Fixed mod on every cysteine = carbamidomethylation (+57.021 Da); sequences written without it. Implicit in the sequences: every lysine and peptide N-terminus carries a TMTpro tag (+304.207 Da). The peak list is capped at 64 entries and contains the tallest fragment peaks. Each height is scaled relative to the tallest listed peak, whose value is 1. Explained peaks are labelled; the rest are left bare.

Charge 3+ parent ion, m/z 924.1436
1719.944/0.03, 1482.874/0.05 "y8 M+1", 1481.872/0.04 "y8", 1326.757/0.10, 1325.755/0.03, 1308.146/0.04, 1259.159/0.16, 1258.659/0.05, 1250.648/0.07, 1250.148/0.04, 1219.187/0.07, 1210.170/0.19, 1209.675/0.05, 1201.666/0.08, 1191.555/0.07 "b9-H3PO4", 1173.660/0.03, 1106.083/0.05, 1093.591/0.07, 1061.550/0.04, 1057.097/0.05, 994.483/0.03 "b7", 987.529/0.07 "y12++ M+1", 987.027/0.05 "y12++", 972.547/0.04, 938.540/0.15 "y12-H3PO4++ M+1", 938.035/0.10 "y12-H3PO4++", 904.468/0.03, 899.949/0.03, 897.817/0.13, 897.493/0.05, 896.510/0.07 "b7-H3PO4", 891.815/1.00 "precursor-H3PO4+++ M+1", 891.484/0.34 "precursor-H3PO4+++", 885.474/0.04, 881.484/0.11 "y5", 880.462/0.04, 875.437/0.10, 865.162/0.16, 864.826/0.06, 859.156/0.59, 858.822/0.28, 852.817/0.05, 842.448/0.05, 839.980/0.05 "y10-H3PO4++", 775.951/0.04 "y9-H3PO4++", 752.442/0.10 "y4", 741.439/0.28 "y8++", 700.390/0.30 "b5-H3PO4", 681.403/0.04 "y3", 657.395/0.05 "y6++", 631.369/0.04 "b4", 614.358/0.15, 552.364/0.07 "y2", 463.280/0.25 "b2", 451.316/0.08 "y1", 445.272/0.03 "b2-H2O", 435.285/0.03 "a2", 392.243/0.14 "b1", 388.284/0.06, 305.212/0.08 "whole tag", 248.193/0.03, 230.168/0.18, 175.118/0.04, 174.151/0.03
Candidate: SAPAS[Phospho]PVQS[Phospho]PAKEAETK
Conf.: secure, 99%
PTMs: phosphorylation on S5 and phosphorylation on S9
Chemical formula: C96[13C]21H197N23[15N]6O42P2
Organism: Homo sapiens
Observed mass: 2769.409 Da
Order taken from the database: P3-A4, P6-V7, Q8-S9, P10-A11

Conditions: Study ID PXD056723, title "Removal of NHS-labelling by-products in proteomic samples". The study's record names Homo sapiens and Bos taurus. The sample: strain: Expi293; material: cell line tryptic peptides; treatment: pooled quench conditions; extract: phosphopeptide enriched (Zr IMAC); pooled channels: Tris, hydroxylamine, methylamine quench. Digestion: trypsin. Acquired on Orbitrap Ascend with HCD.